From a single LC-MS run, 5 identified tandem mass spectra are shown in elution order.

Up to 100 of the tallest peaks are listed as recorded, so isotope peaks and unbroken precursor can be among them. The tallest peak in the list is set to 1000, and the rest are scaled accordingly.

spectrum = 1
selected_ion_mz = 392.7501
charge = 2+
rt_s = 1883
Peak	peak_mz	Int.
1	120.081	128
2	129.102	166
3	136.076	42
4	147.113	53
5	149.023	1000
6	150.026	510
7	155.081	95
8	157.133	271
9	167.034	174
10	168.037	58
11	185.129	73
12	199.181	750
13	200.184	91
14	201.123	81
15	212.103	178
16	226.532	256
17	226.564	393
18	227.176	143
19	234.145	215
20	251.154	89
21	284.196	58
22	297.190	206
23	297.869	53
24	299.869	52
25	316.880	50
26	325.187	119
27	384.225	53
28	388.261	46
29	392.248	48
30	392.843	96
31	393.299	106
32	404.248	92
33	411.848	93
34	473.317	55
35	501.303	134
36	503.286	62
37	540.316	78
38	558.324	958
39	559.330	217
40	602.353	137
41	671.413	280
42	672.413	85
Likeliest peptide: LLGPGLSK, almost certain, 99%
Peak identities:
- y1-H2O, 129.10
- y1, 147.11
- GP internal, 155.08
- a2, 199.18
- a2 M+1, 200.18
- LS internal, 201.12
- GPG internal, 212.10
- b2, 227.18
- y2, 234.15
- y5(2+), 251.15
- b3, 284.20
- LGPG internal, 325.19
- y4, 404.25
- y5, 501.30
- y6-H2O, 540.32
- y6, 558.32
- y6 M+1, 559.33
- y7, 671.41
- y7 M+1, 672.41

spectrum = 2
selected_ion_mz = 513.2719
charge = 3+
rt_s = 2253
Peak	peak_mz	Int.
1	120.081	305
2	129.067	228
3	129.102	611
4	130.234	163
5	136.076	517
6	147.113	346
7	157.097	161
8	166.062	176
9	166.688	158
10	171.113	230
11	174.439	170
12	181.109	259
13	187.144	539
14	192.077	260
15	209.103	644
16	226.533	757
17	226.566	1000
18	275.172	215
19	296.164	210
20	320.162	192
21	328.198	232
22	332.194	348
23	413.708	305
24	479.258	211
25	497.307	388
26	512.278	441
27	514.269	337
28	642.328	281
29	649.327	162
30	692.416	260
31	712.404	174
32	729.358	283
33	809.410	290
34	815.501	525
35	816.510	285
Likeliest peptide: AKQVIGDPSYFGAGK, almost certain, 99%
Peak identities:
- immonium F, 120.08
- y1-H2O, 129.10
- immonium Y, 136.08
- y1, 147.11
- y3, 275.17
- b3, 328.20
- y4, 332.19
- y8(2+), 413.71
- y5, 479.26
- y6, 642.33
- b7, 712.40
- y7, 729.36

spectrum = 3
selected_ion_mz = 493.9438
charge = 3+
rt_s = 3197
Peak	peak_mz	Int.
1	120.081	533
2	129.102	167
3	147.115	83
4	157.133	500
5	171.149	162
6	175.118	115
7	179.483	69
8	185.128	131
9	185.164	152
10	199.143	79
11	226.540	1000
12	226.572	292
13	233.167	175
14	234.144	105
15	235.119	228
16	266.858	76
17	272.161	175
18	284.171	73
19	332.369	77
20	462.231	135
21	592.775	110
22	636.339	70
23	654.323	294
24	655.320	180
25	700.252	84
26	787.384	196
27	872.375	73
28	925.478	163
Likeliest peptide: ALSALVASLPASDHK, highly likely, 90%
Peak identities:
- y1-H2O, 129.10
- y1, 147.12
- a2, 157.13
- b2, 185.13
- b3, 272.16
- y2, 284.17
- y6, 654.32
- y9, 925.48

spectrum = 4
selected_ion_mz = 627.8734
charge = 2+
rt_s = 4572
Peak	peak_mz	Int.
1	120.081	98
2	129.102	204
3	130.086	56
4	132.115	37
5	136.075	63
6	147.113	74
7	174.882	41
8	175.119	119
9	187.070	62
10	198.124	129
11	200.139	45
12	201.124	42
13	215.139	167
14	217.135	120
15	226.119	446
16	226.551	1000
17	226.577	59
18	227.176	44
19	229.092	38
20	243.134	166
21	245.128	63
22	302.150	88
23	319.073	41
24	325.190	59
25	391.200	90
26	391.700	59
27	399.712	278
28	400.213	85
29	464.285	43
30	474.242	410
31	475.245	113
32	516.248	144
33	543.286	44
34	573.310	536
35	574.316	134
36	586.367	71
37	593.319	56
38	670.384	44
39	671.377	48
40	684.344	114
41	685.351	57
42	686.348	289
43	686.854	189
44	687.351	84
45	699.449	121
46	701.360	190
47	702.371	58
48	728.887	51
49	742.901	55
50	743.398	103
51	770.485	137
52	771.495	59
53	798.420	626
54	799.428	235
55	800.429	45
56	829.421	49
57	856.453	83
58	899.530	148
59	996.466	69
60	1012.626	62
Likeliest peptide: ELLEAIVIQAR, highly likely, 90%
Peak identities:
- y1, 175.12
- a2, 215.14
- b2, 243.13
- y5, 586.37
- y6, 699.45
- y7, 770.49
- y7 M+1, 771.50
- y8, 899.53

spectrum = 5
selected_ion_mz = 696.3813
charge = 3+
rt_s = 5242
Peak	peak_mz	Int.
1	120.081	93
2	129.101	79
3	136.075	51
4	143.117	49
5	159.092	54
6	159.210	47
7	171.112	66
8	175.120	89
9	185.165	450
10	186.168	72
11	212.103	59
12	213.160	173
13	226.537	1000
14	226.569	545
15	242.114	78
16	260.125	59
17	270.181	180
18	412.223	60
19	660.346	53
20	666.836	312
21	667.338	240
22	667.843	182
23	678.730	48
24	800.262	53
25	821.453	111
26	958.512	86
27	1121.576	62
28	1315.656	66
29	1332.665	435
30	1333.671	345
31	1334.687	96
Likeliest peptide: LVGLSATLPNYHDVATFLR, highly likely, 90%
Peak identities:
- immonium F, 120.08
- immonium Y, 136.08
- GL-CO internal, 143.12
- GL internal, 171.11
- y1, 175.12
- a2, 185.17
- a2 M+1, 186.17
- PN internal, 212.10
- b2, 213.16
- SAT-H2O internal, 242.11
- SAT internal, 260.13
- b3, 270.18
- y11(2+), 666.84
- y11(2+) M+1, 667.34
- y11(2+) M+2, 667.84
- y7, 821.45
- y8, 958.51
- y9, 1121.58
- y11-NH3, 1315.66
- y11, 1332.67
- y11 M+1, 1333.67

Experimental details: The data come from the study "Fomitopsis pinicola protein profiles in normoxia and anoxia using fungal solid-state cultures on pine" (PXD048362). Species sampled: Fomitopsis pinicola. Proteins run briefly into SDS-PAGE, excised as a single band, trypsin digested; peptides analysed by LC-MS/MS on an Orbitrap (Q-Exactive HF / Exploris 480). Proteolysis was carried out with trypsin. The measurements were made on Orbitrap Exploris 480.